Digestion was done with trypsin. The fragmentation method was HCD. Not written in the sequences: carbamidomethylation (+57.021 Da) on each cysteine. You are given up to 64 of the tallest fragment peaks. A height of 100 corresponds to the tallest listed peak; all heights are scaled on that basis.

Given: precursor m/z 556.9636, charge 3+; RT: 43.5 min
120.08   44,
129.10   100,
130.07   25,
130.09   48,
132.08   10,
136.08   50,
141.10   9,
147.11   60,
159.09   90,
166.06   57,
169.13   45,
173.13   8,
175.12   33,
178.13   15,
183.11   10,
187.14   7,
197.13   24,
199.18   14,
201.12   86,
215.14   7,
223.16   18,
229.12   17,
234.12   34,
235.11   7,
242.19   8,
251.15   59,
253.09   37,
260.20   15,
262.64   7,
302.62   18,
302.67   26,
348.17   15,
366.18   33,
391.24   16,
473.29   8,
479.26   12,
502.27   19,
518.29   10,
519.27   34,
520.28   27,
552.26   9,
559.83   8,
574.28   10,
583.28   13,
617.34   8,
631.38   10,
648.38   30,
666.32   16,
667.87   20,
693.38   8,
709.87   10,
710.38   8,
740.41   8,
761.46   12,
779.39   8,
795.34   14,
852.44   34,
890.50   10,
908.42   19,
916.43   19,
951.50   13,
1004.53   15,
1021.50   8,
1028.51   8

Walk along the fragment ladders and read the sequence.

The uncharged mass of the precursor at m/z 556.9636 (3+) is 1667.869 Da.

y ions read from the C-terminal end; the starting point is water plus a proton (19.018):
y1 147.11: +128.09 = K
y2 260.20: +113.09 = L/I
y3 391.24: +131.04 = M
y4 520.28: +129.04 = E
y5 648.38: +128.10 = K
y6 761.46: +113.08 = L/I
y7 890.50: +129.04 = E
y8 1004.53: +114.03 = N
Whole peptide (MH+) minus the last y ion: 664.35 = residues not identified by this step

b series, N-terminal end first, starting from the mass of a proton (1.007):
b2 251.15: +250.14 = maybe H + L/I; order not shown
b3 366.18: +115.03 = D
b4 479.26: +113.08 = L/I
b6 779.39: +300.13 = maybe H + Y, or N + W; order not shown
b7 908.42: +129.03 = E
b8 1021.50: +113.08 = L/I

b 479.26 plus y 1004.53 differs from the neutral mass plus two protons by 186.09 = W

Sequence with mass gaps: <gap 250.14>DLWNELKEMLK. Any L could be I.

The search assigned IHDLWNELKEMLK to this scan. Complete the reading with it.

IH accounts for the 250.14 gap (calc. 250.143).
Calculated mass 1667.871 Da; observed 1667.869 Da.

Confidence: near certain
Annotation: 129.10 [y1-18] | 130.09 [y1-17] | 147.11 [y1] | 159.09 [Imm-W] | 223.16 [a2] | 242.19 [y2-18] | 251.15 [b2] | 260.20 [y2] | 348.17 [b3-18] | 366.18 [b3] | 391.24 [y3] | 479.26 [b4] | 502.27 [y4-18] | 519.27 [y12^3] | 520.28 [y4] | 552.26 [internal HDLW] | 648.38 [y5] | 709.87 [y11^2] | 761.46 [y6] | 779.39 [b6] | 890.50 [y7] | 908.42 [b7] | 1004.53 [y8] | 1021.50 [b8]